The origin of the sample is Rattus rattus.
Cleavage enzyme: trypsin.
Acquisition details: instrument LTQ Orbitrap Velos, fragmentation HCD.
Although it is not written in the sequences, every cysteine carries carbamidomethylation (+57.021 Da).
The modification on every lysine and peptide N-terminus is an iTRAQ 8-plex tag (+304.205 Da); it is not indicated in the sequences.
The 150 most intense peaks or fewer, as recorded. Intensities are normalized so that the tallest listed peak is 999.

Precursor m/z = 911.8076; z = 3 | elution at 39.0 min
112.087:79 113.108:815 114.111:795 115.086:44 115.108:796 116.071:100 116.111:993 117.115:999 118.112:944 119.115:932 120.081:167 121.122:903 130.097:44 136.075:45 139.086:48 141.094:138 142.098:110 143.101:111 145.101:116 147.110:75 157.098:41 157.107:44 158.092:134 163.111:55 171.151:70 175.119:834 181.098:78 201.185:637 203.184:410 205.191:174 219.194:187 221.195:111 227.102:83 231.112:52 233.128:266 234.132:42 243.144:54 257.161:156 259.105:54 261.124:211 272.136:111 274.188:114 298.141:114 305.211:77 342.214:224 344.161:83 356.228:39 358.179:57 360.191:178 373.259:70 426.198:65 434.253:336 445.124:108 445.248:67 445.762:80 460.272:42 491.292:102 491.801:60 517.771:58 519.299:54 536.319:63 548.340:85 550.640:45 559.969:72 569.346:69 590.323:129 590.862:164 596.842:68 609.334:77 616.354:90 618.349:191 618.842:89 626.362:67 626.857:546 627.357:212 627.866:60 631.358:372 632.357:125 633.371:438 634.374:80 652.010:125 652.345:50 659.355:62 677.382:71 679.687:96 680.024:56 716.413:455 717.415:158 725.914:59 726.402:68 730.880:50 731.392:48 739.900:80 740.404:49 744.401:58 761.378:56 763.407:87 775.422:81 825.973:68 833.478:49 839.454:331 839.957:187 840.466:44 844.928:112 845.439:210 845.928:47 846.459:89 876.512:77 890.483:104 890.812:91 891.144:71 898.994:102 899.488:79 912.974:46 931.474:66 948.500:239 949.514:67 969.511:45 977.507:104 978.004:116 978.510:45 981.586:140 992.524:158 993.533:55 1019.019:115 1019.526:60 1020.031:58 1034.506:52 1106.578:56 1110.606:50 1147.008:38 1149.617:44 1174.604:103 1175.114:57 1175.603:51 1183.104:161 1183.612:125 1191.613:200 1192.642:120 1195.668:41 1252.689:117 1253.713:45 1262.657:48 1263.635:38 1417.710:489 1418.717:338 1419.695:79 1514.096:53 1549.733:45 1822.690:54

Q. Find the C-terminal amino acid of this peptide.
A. R (arginine).

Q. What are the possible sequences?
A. EKDRDPEAQFEM[Oxidation]PYVVR
Match confidence: 0.99

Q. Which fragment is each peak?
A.
117.115,reporter ion
116.111,reporter ion
118.112,reporter ion
119.115,reporter ion
121.122,reporter ion
175.119,y1
113.108,reporter ion
115.108,reporter ion
114.111,reporter ion
626.857,b5^2
1417.710,y12-CH4SO
716.413,y6-CH4SO
633.371,y5
1418.717,y12-CH4SO M+1
434.253,b1
839.454,b9^2
627.357,b5^2 M+1
845.439,y7-CH4SO
1191.613,y10-CH4SO
618.349,b5-NH3^2
839.957,b9^2 M+1
360.191,int. PYV
717.415,y6-CH4SO M+1
992.524,y8-CH4SO
257.161,y2-NH3
981.586,b3
158.092,y1-NH3
1252.689,b5
978.004,b11^2 M+1
298.141,int. PEA
274.188,y2
890.483,p-CH4SO^3
977.507,b11^2
491.292,b3^2
890.812,p-CH4SO^3 M+1
616.354,y5-NH3
618.842,b5-NH3^2 M+1
775.422,b8^2
739.900,b7^2
634.374,y5 M+1
112.087,Imm-R-NH3
305.211,whole tag
891.144,p-CH4SO^3 M+2
373.259,y3
569.346,b4^2
426.198,int. PEAQ
536.319,y4
627.866,b5^2 M+2
491.801,b3^2 M+1
993.533,y8-CH4SO M+1
519.299,y4-NH3
740.404,b7^2 M+1
731.392,b7-NH3^2
136.075,Imm-Y
978.510,b11^2 M+2
1253.713,b5 M+1
840.466,b9^2 M+2
157.107,y1-H2O
356.228,y3-NH3

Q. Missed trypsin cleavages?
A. It contains 2, located after K2 and R4.

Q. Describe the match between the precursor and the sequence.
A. The calculated m/z comes out at 911.8091, for an error of -1.6 ppm.

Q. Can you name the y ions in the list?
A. y1, y2, y3, y4 and y5.

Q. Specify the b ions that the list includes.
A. b1, b3, b4, b5, b7, b8, b9 and b11.